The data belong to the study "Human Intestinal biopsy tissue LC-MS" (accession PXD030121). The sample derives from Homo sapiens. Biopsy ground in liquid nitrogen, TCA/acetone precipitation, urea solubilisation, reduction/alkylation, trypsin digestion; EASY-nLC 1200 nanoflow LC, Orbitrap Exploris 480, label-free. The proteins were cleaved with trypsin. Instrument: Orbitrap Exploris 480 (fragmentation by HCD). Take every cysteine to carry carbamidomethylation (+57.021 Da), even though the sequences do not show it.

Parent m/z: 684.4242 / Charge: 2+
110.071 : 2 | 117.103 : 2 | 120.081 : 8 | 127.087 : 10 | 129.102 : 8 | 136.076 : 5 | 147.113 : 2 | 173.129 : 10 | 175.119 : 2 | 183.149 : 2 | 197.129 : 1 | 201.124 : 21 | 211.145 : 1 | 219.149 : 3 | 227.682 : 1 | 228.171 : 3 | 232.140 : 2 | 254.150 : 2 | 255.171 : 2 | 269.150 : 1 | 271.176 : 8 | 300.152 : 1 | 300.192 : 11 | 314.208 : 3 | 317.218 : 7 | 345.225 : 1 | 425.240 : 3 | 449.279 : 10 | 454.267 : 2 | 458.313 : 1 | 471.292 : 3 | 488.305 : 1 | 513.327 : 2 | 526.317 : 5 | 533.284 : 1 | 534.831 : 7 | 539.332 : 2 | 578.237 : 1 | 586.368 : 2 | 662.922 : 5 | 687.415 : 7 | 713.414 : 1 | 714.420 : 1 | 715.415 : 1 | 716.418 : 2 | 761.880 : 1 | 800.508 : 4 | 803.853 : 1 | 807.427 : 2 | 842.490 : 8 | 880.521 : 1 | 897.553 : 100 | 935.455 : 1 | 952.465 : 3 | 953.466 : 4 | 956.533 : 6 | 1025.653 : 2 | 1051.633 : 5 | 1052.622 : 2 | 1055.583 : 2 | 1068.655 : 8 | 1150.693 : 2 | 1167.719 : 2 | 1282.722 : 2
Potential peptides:
  SLVK(carb)PITQLLGR (90%)
Modifications: carbamylation on K4
Calculated mass: 1366.8296 Da
Precursor mass error: +3.1 ppm
Matched intensity: 65%
Backbone bonds with an ion: 10 of 11
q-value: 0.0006
Taxon: Homo sapiens
Precursor neutral mass: 1366.834 Da
Peak assignments: 175.12 -> y1 +R; 232.14 -> y2 +G; 345.23 -> y3 +L; 458.31 -> y4 +L; 586.37 -> y5 +Q; 687.42 -> y6 +T; 800.51 -> y7 +I; 897.55 -> y8 +P; 449.28 -> y8++; 1068.66 -> y9 +K(carb); 534.83 -> y9++; 1167.72 -> y10 +V; 201.12 -> b2 +SL; 300.19 -> b3 +V; 471.29 -> b4 +K(carb); 880.52 -> y8-NH3; 1051.63 -> y9-NH3; 526.32 -> y9-NH3++; 1150.69 -> y10-NH3; 454.27 -> b4-NH3; 173.13 -> a2; 183.15 -> int PI-CO; 211.15 -> int PI; 271.18 -> int VK(carb)